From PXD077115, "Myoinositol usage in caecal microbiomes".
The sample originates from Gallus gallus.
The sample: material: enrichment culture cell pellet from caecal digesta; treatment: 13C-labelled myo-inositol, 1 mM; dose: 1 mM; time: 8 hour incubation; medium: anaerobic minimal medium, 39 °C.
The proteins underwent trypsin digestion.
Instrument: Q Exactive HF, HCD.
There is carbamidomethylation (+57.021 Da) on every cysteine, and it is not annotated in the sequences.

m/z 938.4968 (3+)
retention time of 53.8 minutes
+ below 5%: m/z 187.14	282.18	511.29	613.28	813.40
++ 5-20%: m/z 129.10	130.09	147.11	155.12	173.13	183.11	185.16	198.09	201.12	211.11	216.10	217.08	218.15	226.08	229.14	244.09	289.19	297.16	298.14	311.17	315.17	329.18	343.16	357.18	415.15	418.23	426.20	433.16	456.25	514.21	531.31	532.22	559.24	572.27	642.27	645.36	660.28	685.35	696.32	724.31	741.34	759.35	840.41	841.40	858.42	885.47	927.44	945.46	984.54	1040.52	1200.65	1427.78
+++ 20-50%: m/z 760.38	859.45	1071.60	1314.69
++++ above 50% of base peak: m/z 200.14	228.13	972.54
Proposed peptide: NLSEDTVVSILNTINEVIVDNLEAAK
Conf.: 99%
Elemental formula: C121H205N31O45
Precursor mass error: -0.7 ppm
Matched intensity: 83%
Species: Gallus gallus
Precursor neutral mass: 2812.469 Da
Order not shown by the fragments: N1-L2, E4-D5, I10-T13
Explained peaks: 129.10 is y1-H2O, 130.09 is y1-NH3, 147.11 is y1, 198.09 is internal-NT-H2O, 200.14 is a2, 201.12 is y2-NH3, 211.11 is b2-NH3, 216.10 is internal-NT, 217.08 is internal-SE, 218.15 is y2, 226.08 is internal-NE-H2O, 228.13 is b2, 244.09 is internal-NE, 289.19 is y3, 297.16 is b3-H2O, 298.14 is b3-NH3, 315.17 is b3, 343.16 is internal-NEV, 357.18 is internal-INE, 418.23 is y4, 426.20 is b4-H2O, 433.16 is internal-SEDT, 456.25 is internal-INEV, 531.31 is y5, 559.24 is b5, 642.27 is b6-H2O, 645.36 is y6, 660.28 is b6, 741.34 is b7-H2O, 759.35 is b7, 760.38 is y7, 840.41 is b8-H2O, 858.42 is b8, 859.45 is y8, 927.44 is b9-H2O, 945.46 is b9, 972.54 is y9, 1040.52 is b10-H2O, 1071.60 is y10, 1200.65 is y11, 1314.69 is y12, 1427.78 is y13